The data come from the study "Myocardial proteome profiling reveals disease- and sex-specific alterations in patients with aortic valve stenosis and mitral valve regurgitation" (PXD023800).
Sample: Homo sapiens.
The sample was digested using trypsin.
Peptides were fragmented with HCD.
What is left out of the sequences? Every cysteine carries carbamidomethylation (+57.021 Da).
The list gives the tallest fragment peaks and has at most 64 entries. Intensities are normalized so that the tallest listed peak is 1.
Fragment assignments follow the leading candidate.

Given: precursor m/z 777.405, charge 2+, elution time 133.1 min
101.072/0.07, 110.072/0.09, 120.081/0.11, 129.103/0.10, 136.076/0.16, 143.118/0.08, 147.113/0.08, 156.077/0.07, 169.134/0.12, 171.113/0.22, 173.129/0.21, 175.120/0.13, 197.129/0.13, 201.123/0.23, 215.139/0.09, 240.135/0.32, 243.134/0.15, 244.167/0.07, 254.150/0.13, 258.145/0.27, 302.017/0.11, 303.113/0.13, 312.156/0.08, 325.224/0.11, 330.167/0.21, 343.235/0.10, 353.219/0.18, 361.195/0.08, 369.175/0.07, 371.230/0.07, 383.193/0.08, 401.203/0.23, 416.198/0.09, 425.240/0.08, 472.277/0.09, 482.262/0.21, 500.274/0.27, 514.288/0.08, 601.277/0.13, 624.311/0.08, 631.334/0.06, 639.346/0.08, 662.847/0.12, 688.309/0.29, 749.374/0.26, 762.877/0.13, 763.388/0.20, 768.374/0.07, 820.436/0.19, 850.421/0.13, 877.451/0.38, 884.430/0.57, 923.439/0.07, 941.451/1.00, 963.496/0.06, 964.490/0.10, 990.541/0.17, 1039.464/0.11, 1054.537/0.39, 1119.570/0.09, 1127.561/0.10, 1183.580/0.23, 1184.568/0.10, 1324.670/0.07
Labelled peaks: y9+ at 941.45; y8+ at 884.43; y10+ at 1054.54; y9-CH4SO+ at 877.45; b3-H2O+ at 240.14; y6+ at 688.31; b3+ at 258.15; b5+ at 500.27; int(ASIE) at 401.20; y11+ at 1183.58; int(SI) at 201.12; b2+ at 171.11; int(SI-CO) at 173.13; b5-H2O+ at 482.26; int(SIE) at 330.17; y8-CH4SO+ at 820.44; b4-H2O+ at 353.22; y10-CH4SO+ at 990.54; int(IE) at 243.13; int(GPV) at 254.15; int(PV) at 197.13; y2+ at 303.11; y5+ at 601.28; int(PV-CO) at 169.13; a4+ at 343.24; a5+ at 472.28; int(IE-CO) at 215.14; immonium H at 110.07; y3+ at 416.20; int(SIE-H2O) at 312.16; a2+ at 143.12; y6-CH4SO+ at 624.31; y9-H2O+ at 923.44; y1+ at 156.08; b4+ at 371.23; immonium Q at 101.07
Best hit: VASIEIGPVSGQIM[+15.9949]H
Assignment confidence: confident, 99%
Also possible: -
Modifications: oxidation on M14; Elemental formula: C67H112N18O22S; Backbone bonds with an ion: 11 of 14; Protein match: Titin (TTN, Q8WZ42); Protein's organism: Homo sapiens; Observed mass: 1552.795 Da; Cleavage: one end was not made by the enzyme; Order not shown by the fragments: V1-A2, P8-V9, G11-Q12